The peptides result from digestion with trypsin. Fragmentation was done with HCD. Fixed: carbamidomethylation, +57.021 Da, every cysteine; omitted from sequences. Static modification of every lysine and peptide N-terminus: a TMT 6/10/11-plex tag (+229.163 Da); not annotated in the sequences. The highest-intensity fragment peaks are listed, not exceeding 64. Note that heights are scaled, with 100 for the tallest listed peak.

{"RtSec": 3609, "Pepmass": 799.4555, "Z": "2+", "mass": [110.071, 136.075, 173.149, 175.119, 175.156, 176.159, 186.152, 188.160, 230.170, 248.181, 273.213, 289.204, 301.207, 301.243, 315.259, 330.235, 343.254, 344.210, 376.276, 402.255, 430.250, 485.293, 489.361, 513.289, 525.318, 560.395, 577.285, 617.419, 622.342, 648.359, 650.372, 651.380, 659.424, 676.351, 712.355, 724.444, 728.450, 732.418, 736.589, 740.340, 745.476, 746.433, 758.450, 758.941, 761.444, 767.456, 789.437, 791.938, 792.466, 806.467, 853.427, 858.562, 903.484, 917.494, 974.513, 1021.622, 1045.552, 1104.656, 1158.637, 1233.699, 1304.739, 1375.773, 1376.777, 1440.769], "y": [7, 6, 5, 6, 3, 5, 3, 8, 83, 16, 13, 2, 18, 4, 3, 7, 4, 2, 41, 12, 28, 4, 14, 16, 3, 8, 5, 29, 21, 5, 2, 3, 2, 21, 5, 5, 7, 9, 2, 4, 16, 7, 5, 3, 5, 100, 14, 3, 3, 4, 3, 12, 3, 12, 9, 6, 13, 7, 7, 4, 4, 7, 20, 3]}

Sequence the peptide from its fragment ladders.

Precursor m/z 799.4555, charge 2+, neutral mass 1596.896 Da.

Beginning at water plus a proton (19.018), read the y ions from the C-terminus:
y1 376.276: +357.258 = K(+229.16)
y2 489.361: +113.085 = L/I
y3 560.395: +71.034 = A
y4 617.419: +57.024 = G
y5 745.476: +128.057 = Q
y6 858.562: +113.086 = L/I
y7 1021.622: +163.060 = Y
What is left from the last y ion to MH+: 576.28 = a gap, not read here

b ions in order from the N-terminus, measured from a proton (1.007):
b1 301.207: +300.200 = A with the terminal +229.16
b2 430.250: +129.043 = E
b3 577.285: +147.035 = M(+15.99)
b5 853.427: +276.142 = possibly L/I + Y

AEM[Oxidation]YLQGALK is the matched peptide, and its calculated mass is 1596.895 Da. The steps do not tell L from I, so the letters chosen there are not shown by the ladders.

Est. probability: 99%
Fragment matches:
136.08 Y immonium
230.17 intact tag
273.21 a1
301.21 b1
376.28 y1
402.26 a2
430.25 b2
489.36 y2
513.29 b3-64
560.40 y3
577.29 b3
617.42 y4
676.35 b4-64
728.45 y5-17
745.48 y5
767.46 p-64^2
789.44 b5-64
853.43 b5
858.56 y6
917.49 b6-64
974.51 b7-64
1021.62 y7
1045.55 b8-64
1104.66 y8-64
1158.64 b9-64
1233.70 y9-64